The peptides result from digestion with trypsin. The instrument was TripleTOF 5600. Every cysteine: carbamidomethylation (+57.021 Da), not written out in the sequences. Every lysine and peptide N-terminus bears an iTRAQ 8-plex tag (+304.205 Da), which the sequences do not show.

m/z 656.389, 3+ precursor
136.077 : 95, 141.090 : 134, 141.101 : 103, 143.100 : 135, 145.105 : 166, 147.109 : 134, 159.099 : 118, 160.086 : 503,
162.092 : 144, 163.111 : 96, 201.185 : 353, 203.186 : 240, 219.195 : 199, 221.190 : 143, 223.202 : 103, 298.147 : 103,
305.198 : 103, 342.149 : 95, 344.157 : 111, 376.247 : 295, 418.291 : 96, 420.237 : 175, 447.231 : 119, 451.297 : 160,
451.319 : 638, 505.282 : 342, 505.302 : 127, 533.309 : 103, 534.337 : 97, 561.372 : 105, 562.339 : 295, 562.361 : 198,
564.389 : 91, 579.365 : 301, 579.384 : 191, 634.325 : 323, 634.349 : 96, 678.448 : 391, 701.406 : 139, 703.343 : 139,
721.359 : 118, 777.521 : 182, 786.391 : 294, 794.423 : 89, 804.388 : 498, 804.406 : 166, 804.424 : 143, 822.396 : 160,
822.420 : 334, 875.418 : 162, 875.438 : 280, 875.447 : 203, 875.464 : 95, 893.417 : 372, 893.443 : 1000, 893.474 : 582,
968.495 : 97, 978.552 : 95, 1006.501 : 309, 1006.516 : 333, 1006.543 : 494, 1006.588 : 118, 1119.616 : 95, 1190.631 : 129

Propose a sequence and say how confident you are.
AEESTAIIAVVQK (prob. 0.99)

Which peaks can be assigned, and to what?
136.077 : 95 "n/a", 141.090 : 134 "n/a", 141.101 : 103 "n/a", 143.100 : 135 "n/a", 145.105 : 166 "n/a", 147.109 : 134 "n/a", 159.099 : 118 "n/a", 160.086 : 503 "n/a",
162.092 : 144 "n/a", 163.111 : 96 "n/a", 201.185 : 353 "n/a", 203.186 : 240 "n/a", 219.195 : 199 "n/a", 221.190 : 143 "n/a", 223.202 : 103 "n/a", 298.147 : 103 "n/a",
305.198 : 103 "n/a", 342.149 : 95 "n/a", 344.157 : 111 "n/a", 376.247 : 295 "b1", 418.291 : 96 "n/a", 420.237 : 175 "n/a", 447.231 : 119 "n/a", 451.297 : 160 "n/a",
451.319 : 638 "y1", 505.282 : 342 "n/a", 505.302 : 127 "b2", 533.309 : 103 "n/a", 534.337 : 97 "n/a", 561.372 : 105 "y2-H2O", 562.339 : 295 "n/a", 562.361 : 198 "y2-NH3",
564.389 : 91 "n/a", 579.365 : 301 "n/a", 579.384 : 191 "y2", 634.325 : 323 "b3", 634.349 : 96 "n/a", 678.448 : 391 "y3", 701.406 : 139 "n/a", 703.343 : 139 "b4-H2O",
721.359 : 118 "b4", 777.521 : 182 "y4", 786.391 : 294 "n/a", 794.423 : 89 "a5", 804.388 : 498 "n/a", 804.406 : 166 "b5-H2O", 804.424 : 143 "n/a", 822.396 : 160 "n/a",
822.420 : 334 "b5", 875.418 : 162 "n/a", 875.438 : 280 "b6-H2O", 875.447 : 203 "n/a", 875.464 : 95 "n/a", 893.417 : 372 "n/a", 893.443 : 1000 "b6", 893.474 : 582 "n/a",
968.495 : 97 "n/a", 978.552 : 95 "n/a", 1006.501 : 309 "n/a", 1006.516 : 333 "n/a", 1006.543 : 494 "b7", 1006.588 : 118 "n/a", 1119.616 : 95 "b8", 1190.631 : 129 "n/a"